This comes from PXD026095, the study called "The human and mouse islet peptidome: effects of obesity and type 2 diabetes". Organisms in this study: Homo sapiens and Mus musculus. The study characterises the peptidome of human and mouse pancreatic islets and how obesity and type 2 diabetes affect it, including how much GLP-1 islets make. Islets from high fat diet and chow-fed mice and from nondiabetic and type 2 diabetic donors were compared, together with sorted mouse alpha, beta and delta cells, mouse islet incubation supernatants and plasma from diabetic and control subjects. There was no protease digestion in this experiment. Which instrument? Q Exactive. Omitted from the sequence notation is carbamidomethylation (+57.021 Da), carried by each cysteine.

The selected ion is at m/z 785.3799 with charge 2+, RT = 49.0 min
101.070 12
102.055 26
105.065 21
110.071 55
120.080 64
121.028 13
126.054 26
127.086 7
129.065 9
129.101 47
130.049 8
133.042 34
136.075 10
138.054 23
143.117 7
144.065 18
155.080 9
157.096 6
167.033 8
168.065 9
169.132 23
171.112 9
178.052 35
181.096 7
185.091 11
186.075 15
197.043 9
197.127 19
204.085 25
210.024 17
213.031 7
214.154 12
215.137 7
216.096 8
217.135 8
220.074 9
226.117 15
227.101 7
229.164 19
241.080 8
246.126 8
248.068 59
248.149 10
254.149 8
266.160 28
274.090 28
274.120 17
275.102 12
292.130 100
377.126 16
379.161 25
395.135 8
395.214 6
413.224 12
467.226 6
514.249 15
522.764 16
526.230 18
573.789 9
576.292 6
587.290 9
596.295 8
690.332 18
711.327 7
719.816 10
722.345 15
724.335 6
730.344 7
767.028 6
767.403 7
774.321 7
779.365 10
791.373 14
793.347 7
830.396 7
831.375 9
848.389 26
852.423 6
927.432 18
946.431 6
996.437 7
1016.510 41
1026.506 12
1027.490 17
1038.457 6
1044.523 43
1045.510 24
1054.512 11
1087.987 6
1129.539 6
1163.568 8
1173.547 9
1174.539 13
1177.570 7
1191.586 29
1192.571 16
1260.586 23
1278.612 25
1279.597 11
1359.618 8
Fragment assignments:
y2 +CL	292.13
y3 +S	379.16
y4 +F	526.23
y6 +PV	722.35
y7 +G	779.37
b2 +HK	266.16
b3 +F	413.22
b4 +Y	576.29
b5 +N	690.33
b6 +T	791.37
b7 +G	848.39
b9 +PV	1044.52
b9++	522.76
b10 +F	1191.59
b10++	596.30
b11 +S	1278.61
b12++ +C	719.82
y2-H2O	274.12
b2-H2O	248.15
b3-H2O	395.21
b7-H2O	830.40
b7-NH3	831.38
b8-H2O	927.43
b9-H2O	1026.51
b9-NH3	1027.49
b9-NH3++	514.25
b10-NH3	1174.54
b10-H2O++	587.29
b11-H2O	1260.59
b12-NH3++	711.33
int(GPV)	254.15
int(FSC-H2O)	377.13
int(FSC)	395.14
imm(H)	110.07
imm(F)	120.08
imm(C(cam))	133.04
imm(Y)	136.08
Candidate: HKFYNTGPVFSCL
Match probability: 0.98
PTMs: only the fixed ones; Theoretical neutral mass: 1568.7446 Da; Mass error: +0.4 ppm; Bond coverage: 10 of 12; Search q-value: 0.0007; From protein: Urocortin-3 (Ucn3, Q924A4); Protein positions: 24-36; Protein's organism: Mus musculus; Neutral mass: 1568.745 Da; Residues the ladder does not order: H1-K2, P8-V9